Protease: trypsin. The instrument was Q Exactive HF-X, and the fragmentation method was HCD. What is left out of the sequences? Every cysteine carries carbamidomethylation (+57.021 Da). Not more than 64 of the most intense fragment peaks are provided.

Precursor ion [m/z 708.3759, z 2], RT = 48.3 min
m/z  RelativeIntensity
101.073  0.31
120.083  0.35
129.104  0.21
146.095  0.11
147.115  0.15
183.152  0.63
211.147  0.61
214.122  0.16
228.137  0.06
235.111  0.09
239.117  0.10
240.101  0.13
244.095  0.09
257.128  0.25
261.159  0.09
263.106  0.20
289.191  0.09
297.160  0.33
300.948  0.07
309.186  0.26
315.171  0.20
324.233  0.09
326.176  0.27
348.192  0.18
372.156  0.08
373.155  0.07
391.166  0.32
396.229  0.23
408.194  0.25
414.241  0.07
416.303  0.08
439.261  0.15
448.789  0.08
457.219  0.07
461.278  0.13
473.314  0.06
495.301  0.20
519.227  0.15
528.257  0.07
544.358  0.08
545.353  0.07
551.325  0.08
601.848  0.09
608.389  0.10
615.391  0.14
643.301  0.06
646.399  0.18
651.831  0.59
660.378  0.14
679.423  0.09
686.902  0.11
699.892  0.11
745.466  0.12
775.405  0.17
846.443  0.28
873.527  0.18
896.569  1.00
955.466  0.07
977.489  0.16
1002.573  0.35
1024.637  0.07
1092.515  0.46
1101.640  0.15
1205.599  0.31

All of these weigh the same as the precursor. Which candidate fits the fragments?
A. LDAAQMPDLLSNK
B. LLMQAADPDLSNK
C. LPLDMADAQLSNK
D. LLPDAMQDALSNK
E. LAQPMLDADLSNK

Choose C, LPLDMADAQLSNK. A count of matched b and y ions gives 6 for A, 6 for B, 15 for C, 11 for D and 6 for E.

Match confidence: almost certain, 99%
Fragment ions: y1 +K = 147.12; y2 +N = 261.16; y3 +S = 348.19; y4 +L = 461.28; y6 +AQ = 660.38; y7 +D = 775.41; y8 +A = 846.44; y9 +M = 977.49; y10 +D = 1092.52; y11 +L = 1205.60; y12(2+) +P = 651.83; b2 +LP = 211.15; b3 +L = 324.23; b4 +D = 439.26; b9 = 955.47; y1-H2O = 129.10; a2 = 183.15; LSN-H2O internal = 297.16; LSN internal = 315.17; PLD internal = 326.18; PLDM internal = 457.22; PLDMA internal = 528.26; immonium Q = 101.07